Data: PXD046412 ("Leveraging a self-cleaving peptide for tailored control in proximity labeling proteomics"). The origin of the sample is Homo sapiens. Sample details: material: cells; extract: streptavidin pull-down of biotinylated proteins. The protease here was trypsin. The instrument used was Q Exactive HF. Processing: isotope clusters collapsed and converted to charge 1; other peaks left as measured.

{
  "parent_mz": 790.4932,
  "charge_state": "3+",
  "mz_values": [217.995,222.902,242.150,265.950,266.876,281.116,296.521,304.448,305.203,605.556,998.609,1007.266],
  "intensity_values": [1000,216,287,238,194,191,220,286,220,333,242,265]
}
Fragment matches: -
Potential peptides:
* LPLATIVKDLVAQAPLKPKTPR (toss-up)